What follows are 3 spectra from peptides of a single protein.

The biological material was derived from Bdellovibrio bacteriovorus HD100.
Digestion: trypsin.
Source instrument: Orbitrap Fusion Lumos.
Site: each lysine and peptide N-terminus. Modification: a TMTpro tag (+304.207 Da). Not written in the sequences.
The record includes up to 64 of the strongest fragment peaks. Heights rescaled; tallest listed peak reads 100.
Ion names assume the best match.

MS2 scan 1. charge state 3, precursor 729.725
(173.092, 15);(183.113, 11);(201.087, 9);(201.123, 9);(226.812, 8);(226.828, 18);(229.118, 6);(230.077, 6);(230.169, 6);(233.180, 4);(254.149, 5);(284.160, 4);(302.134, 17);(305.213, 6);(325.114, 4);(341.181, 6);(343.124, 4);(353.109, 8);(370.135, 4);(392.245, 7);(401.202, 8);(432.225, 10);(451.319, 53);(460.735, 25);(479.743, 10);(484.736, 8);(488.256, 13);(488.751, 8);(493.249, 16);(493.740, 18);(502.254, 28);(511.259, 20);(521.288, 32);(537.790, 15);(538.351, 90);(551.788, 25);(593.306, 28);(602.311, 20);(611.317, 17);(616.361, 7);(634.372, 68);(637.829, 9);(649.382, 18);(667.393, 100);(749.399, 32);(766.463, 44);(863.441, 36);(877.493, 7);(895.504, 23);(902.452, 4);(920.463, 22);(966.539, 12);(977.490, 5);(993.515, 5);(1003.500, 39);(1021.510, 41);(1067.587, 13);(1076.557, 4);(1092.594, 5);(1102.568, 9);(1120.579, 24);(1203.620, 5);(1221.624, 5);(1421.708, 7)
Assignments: 451.319 -> y1; 538.351 -> y2; 667.393 -> y3; 766.463 -> y4; 895.504 -> y5; 966.539 -> y6; 1067.587 -> y7; 392.245 -> b1; 521.288 -> b2; 634.372 -> b3; 749.399 -> b4; 863.441 -> b5; 920.463 -> b6; 1021.510 -> b7; 1120.579 -> b8; 1221.624 -> b9; 1421.708 -> b11; 649.382 -> y3-H2O; 877.493 -> y5-H2O; 616.361 -> b3-H2O; 902.452 -> b6-H2O; 1003.500 -> b7-H2O; 1102.568 -> b8-H2O; 1203.620 -> b9-H2O; 993.515 -> a7; 173.092 -> TA internal; 183.113 -> TV-H2O internal; 201.087 -> AE internal; 201.123 -> TV internal; 229.118 -> LD internal; 230.077 -> DN internal; 302.134 -> TAE internal; 401.202 -> VTAE internal; 305.213 -> intact tag
Putative peptide: SELDNGTVTAEVESK
Estimated confidence: very strong

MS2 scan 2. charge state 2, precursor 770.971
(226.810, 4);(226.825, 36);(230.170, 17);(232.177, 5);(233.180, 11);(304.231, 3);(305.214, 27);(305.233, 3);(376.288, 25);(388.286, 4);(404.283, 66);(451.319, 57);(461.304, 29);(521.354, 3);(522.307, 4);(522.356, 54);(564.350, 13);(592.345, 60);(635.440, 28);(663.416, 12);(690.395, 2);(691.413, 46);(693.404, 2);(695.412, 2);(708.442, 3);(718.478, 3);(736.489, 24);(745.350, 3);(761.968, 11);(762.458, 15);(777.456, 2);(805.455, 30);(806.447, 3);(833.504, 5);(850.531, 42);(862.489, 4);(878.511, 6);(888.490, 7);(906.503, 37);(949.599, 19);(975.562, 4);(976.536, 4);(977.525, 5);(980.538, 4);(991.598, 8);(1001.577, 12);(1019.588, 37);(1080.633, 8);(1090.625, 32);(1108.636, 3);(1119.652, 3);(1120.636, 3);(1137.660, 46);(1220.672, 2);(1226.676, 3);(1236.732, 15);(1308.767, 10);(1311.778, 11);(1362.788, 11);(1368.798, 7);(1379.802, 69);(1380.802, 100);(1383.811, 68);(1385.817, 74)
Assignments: 451.319 -> y1; 522.356 -> y2; 635.440 -> y3; 736.489 -> y4; 850.531 -> y5; 949.599 -> y6; 1080.633 -> y7; 1137.660 -> y8; 404.283 -> b1; 461.304 -> b2; 592.345 -> b3; 691.413 -> b4; 805.455 -> b5; 906.503 -> b6; 1019.588 -> b7; 1090.625 -> b8; 718.478 -> y4-H2O; 833.504 -> y5-NH3; 1119.652 -> y8-H2O; 1120.636 -> y8-NH3; 888.490 -> b6-H2O; 1001.577 -> b7-H2O; 376.288 -> a1; 564.350 -> a3; 663.416 -> a4; 777.456 -> a5; 878.511 -> a6; 991.598 -> a7; 761.968 -> p-H2O++; 762.458 -> p-NH3++; 305.214 -> intact tag
Putative peptide: VGMVNTLAK
Estimated confidence: very strong

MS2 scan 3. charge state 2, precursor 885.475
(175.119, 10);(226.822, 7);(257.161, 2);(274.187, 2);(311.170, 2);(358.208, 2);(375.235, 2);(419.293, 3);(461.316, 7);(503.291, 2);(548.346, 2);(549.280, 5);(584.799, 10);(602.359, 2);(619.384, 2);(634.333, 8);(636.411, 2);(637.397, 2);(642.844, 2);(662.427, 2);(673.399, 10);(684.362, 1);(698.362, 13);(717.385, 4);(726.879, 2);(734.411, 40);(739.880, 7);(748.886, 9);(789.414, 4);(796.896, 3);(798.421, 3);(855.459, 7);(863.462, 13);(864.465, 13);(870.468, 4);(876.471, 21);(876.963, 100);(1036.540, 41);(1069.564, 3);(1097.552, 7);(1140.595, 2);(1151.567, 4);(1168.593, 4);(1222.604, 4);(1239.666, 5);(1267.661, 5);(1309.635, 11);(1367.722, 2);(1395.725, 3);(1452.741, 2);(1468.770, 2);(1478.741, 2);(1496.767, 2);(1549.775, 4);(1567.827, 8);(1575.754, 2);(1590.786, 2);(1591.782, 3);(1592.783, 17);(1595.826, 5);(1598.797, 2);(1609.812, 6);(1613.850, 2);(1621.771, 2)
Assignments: 175.119 -> y1; 274.187 -> y2; 375.235 -> y3; 503.291 -> y4; 602.359 -> y5; 673.399 -> y6; 1036.540 -> y9; 1151.567 -> y10; 1222.604 -> y11; 1309.635 -> y12; 461.316 -> b1; 548.346 -> b2; 619.384 -> b3; 734.411 -> b4; 1097.552 -> b7; 549.280 -> b7++; 1168.593 -> b8; 584.799 -> b8++; 1267.661 -> b9; 634.333 -> b9++; 1395.725 -> b10; 698.362 -> b10++; 1496.767 -> b11; 748.886 -> b11++; 1595.826 -> b12; 798.421 -> b12++; 257.161 -> y2-NH3; 358.208 -> y3-NH3; 717.385 -> b4-NH3; 863.462 -> b5-H2O; 1478.741 -> b11-H2O; 739.880 -> b11-H2O++; 789.414 -> b12-H2O++; 1069.564 -> a7; 1140.595 -> a8; 1239.666 -> a9; 1367.722 -> a10; 1468.770 -> a11; 876.471 -> p-H2O++; 876.963 -> p-NH3++; 864.465 -> b5-H2O iso1
Putative peptide: RSADFSEAVQTVR
Estimated confidence: very strong

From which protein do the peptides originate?
Major outer membrane protein (Bd0427, Q6MQN4).

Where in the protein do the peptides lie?
RSADFSEAVQTVR (89-101), SELDNGTVTAEVESK (176-190), VGMVNTLAK (234-242).

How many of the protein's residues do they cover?
Sequence coverage is 10% (37 of 353 residues).